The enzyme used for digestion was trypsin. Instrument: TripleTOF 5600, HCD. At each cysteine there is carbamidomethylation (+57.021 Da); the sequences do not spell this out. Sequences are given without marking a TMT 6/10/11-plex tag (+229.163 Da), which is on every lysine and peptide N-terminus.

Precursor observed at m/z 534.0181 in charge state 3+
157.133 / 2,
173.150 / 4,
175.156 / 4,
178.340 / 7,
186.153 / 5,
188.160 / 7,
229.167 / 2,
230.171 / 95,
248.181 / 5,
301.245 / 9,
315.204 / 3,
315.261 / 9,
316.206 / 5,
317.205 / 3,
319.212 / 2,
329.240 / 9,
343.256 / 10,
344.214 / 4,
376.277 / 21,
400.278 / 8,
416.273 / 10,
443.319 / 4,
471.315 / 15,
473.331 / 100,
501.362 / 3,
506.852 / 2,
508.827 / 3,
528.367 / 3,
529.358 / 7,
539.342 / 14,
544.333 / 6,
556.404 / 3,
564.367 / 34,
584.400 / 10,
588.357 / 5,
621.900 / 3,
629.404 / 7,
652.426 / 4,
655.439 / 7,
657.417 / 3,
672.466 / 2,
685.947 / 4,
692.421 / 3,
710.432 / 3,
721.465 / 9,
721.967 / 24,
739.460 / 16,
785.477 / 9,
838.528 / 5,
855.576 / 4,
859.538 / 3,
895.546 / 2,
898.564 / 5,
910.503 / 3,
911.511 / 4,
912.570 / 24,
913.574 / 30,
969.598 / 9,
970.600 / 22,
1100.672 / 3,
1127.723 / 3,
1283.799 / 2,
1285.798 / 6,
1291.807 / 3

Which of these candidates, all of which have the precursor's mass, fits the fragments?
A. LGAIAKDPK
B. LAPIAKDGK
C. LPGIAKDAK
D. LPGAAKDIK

Answer: A
Matched ions (b and y): 13 for A, 3 for B, 3 for C and 3 for D.

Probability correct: 0.99
Annotated peaks:
230.171,whole tag
315.261,a1
343.256,b1
376.277,y1
400.278,b2
443.319,a3
471.315,b3
473.331,y2
506.852,b6^2
508.827,y5^2
544.333,internal AKD
556.404,a4
564.367,b7^2
584.400,b4
588.357,y3
629.404,y8^2
655.439,b5
657.417,internal IAKD
1127.723,b7